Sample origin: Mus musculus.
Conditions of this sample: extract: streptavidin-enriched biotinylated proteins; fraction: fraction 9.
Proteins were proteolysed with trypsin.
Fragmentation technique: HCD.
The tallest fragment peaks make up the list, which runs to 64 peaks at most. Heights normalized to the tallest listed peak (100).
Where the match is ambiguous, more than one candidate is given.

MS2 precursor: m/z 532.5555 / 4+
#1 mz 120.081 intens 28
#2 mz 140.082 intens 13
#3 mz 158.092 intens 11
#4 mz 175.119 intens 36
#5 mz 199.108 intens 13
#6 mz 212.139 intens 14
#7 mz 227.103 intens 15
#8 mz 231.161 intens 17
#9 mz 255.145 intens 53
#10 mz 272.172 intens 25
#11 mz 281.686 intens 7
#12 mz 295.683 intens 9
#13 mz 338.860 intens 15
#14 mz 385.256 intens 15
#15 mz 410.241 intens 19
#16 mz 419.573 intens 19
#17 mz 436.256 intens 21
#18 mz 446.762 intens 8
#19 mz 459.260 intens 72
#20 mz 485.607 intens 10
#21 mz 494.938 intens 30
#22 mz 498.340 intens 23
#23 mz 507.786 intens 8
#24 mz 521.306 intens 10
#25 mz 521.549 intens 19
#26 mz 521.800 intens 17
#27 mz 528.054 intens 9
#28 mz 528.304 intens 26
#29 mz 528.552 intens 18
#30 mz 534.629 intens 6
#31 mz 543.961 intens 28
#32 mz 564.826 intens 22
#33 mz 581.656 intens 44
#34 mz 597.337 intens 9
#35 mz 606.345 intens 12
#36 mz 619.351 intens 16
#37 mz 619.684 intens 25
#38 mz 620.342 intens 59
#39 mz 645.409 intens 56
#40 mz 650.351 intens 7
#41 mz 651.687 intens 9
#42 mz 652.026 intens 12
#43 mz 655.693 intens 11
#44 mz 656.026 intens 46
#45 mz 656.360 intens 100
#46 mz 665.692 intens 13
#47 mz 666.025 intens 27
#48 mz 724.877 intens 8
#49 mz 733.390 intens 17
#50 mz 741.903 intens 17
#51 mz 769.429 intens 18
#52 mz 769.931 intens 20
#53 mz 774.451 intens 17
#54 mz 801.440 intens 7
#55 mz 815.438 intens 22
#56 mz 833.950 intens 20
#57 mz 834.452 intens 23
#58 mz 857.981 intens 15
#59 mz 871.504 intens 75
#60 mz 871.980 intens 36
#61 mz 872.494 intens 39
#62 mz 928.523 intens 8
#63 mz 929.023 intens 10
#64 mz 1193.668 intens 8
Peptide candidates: {"(tmtpro)-RESTRPPQPEFLLPR": "99%"}
PTMs: a TMTpro tag on the N-terminus
Formula: C89[13C]7H156N26[15N]2O26
Share of listed intensity explained: 69%
From protein: Caytaxin (Atcay, Q8BHE3)
Observed mass: 2126.193 Da
Residues whose order the peaks leave open: S3-R5
Interpreted peaks: 871.504 [y7], 459.260 [b5-NH3^2+], 620.342 [b8-NH3^2+], 645.409 [y5], 255.145 [y2-NH3], 581.656 [b12^3+], 871.980 [b12^2+], 175.119 [y1], 494.938 [b10^3+], 120.081 [immonium F], 543.961 [b11^3+], 528.304 [precursor-NH3^4+], 272.172 [y2], 619.684 [b13^3+ M+1], 498.340 [y4], 834.452 [y14^2+ M+1], 815.438 [b11^2+], 564.826 [b7^2+], 436.256 [y7^2+], 833.950 [y14^2+], 769.931 [y13^2+ M+1], 419.573 [b8^3+], 528.552 [precursor-NH3^4+ M+1], 769.429 [y13^2+], 774.451 [y6], 733.390 [b10-NH3^2+], 741.903 [b10^2+], 231.161 [b1^2+], 619.351 [b13^3+], 227.103 [internal PE], 385.256 [y3], 199.108 [internal PE-CO], 158.092 [y1-NH3], 929.023 [b13^2+ M+1], 295.683 [b2^2+], 528.054 [precursor-H2O^4+], 597.337 [y10^2+], 507.786 [b6-NH3^2+], 928.523 [b13^2+], 1193.668 [y10]